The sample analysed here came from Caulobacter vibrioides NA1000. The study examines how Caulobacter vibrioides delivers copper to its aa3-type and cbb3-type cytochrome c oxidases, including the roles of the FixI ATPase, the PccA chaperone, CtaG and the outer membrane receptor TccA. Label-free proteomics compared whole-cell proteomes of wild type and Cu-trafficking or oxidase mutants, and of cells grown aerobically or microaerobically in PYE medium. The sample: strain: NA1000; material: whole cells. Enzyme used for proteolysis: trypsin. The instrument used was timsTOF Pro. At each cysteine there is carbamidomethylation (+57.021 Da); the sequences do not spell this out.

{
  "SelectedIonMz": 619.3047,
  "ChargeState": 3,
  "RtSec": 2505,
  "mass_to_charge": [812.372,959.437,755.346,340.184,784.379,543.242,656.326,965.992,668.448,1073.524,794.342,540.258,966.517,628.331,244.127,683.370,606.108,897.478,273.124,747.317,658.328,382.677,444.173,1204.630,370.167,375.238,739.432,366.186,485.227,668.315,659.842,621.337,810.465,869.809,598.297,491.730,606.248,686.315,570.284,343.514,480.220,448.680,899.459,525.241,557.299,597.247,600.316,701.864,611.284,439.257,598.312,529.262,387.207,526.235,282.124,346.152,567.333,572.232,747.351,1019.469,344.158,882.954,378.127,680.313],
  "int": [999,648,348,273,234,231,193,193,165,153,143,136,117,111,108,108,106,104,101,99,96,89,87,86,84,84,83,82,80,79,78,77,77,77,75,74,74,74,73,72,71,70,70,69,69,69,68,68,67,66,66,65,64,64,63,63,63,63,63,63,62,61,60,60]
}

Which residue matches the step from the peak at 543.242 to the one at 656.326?
The two peaks differ by 113.084; this matches leucine or isoleucine (L/I), residue mass 113.084.

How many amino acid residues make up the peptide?
Its length is 17 residues.

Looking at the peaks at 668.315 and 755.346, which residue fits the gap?
The spacing of 87.031 matches serine (S), whose residue mass is 87.032.

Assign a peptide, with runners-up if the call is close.
VDGVGDIQLFGSQYAMR
Confidence in the match: almost certain, 99%

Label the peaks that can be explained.
* 244.127 = a_3
* 480.220 = y_8++
* 540.258 = y_4
* 543.242 = b_6
* 628.331 = a_7
* 656.326 = b_7
* 668.315 = y_5
* 755.346 = y_6
* 784.379 = b_8
* 812.372 = y_7
* 897.478 = b_9
* 959.437 = y_8

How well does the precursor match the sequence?
That is an error of -0.6 ppm, since the calculated m/z is 619.3051.

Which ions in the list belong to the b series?
b6, b7, b8 and b9.

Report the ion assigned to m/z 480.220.
Ion: y_8++. m/z: 480.220. Corresponds to the last 8 residues (FGSQYAMR), charge 2+.